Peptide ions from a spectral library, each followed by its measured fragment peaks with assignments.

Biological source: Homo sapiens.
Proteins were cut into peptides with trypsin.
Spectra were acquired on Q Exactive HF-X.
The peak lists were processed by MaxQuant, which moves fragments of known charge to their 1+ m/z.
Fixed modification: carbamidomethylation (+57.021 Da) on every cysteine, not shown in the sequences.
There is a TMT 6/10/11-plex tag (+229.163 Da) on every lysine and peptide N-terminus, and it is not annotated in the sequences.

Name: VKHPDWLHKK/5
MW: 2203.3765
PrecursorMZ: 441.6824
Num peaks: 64
101.071 9
102.055 5
110.072 38 immonium H
120.081 14
136.076 5
159.092 29 immonium W
173.150 4
175.119 13
185.093 5 PD-CO internal
213.088 18 PD internal
230.171 83 tag ion
248.181 8
272.173 8
301.245 13 a1
313.245 5
329.240 47 b1
343.255 11
376.277 50 y1
386.261 6
399.167 7 PDW internal
414.292 5
473.330 6
476.308 27
487.309 7
493.334 11
495.326 5 KH internal
505.320 12
576.410 4
578.417 5
592.352 16
638.437 5
640.445 4
658.503 16 a2
666.433 4
686.498 40 b2
700.514 4
713.468 8
715.477 4
716.479 6
733.536 34 y2
795.563 81 a3
823.558 72 b3
870.595 100 y3
882.516 23
925.628 5
983.680 28 y4
1015.641 6
1020.590 5
1035.638 87 b5
1052.640 11
1064.680 4
1165.677 5
1168.686 7
1169.760 24 y5
1193.722 10
1202.703 6
1206.725 11
1284.787 14 y6
1381.840 10 y7
1449.932 4
1606.922 4
1607.063 29
1764.190 24
2047.263 4
Conf.: 99%

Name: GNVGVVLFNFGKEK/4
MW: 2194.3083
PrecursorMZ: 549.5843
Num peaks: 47
112.087 1
120.081 7 immonium F
136.076 1
158.093 2
175.120 5
185.166 1
215.115 2
230.171 9 tag ion
273.214 2
301.208 3
376.277 3 y1
401.236 4 b2
414.293 2
444.294 3
472.310 1 a3
500.305 2 b3
505.319 1 y2
527.378 2
557.326 15 b4
628.399 4 a5
655.392 2 y7-H2O++
656.395 10 b5
656.423 3
686.422 2
755.487 5
756.468 3
762.473 1
799.506 3
868.575 2
870.544 2
920.604 2
941.581 2
942.581 9
944.591 4
945.589 4
1024.590 1
1066.670 5 y5
1098.705 100
1145.667 1
1163.686 2 y6-NH3
1170.658 1
1180.713 8 y6
1191.680 2
1327.782 9 y7
1440.867 3 y8
1539.936 1 y9
1837.191 5
Conf.: 99%

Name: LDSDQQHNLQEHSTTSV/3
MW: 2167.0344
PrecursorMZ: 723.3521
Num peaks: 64
101.071 11 immonium Q
110.071 100 immonium H
118.086 3 y1
159.113 3
161.092 5 ST-CO internal
171.077 6 ST-H2O internal
175.119 3
179.093 3
189.087 8 ST internal
205.119 10 y2
207.088 4 HS-H2O internal
221.104 7
225.099 5 HS internal
230.171 14 tag ion
240.099 2 QE-H2O internal
249.099 4 EH-H2O internal
252.110 6 HN internal
254.114 3
258.109 2 QE internal
267.109 6 EH internal
272.125 6
315.260 3 a1
343.255 6 b1
458.282 19 b2
545.314 6 b3
622.295 6
660.342 49 b4
677.369 8
759.356 3
760.407 3 a5
788.401 24 b5
805.427 5
888.465 7 a6
916.460 31 b6
1008.496 4
1025.524 10 a7
1035.505 3 b7-H2O
1053.519 20 b7
1122.541 4
1139.568 7 a8
1150.535 10 b8-NH3
1167.562 47 b8
1252.652 4 a9
1263.620 5 b9-NH3
1280.646 28 b9
1297.674 8
1380.711 3 a10
1391.681 12 b10-NH3
1408.705 24 b10
1510.757 4
1520.722 13 b11-NH3
1537.749 33 b11
1612.775 2
1629.791 5
1646.813 15 a12
1657.783 5 b12-NH3
1674.808 15 b12
1715.833 3
1734.847 4
1743.825 11 b13-H2O
1761.841 7 b13
1810.837 3
1827.869 5
1845.880 2
Conf.: 99%

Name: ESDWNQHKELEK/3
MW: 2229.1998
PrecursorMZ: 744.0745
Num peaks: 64
101.071 3 immonium Q
102.055 3 immonium E
110.071 12 immonium H
133.043 2
155.126 5
156.124 5
158.130 3
158.136 5
173.150 7
175.119 7
175.157 4
176.160 7
186.153 3
188.160 4
230.171 78 tag ion
248.181 2
313.245 4
331.219 6 a1
359.214 11 b1
376.277 21 y1
446.246 3 b2
505.319 7 y2
544.331 3
561.273 30 b3
618.404 8 y3
645.374 7
673.374 7
747.355 4 b4
747.448 11 y4
861.397 8 b5
878.423 2
937.009 3
947.579 2
948.626 17
950.589 2
961.462 3 a6
989.456 8 b6
1084.638 5
1104.707 15 y5
1126.513 5 b7
1241.764 10 y6
1330.620 3
1330.728 2
1332.728 9
1352.801 4 y7-NH3
1369.821 3 y7
1423.779 2
1456.782 3
1483.772 6 b8
1483.865 3 y8
1513.820 7
1612.817 8 b9
1669.948 14 y9
1725.903 3 b10
1855.943 5
1897.928 2
1916.959 6
1920.979 5
2002.052 6
2038.043 3
2056.067 23
2074.090 86
2213.194 13
2231.223 100
Conf.: 99%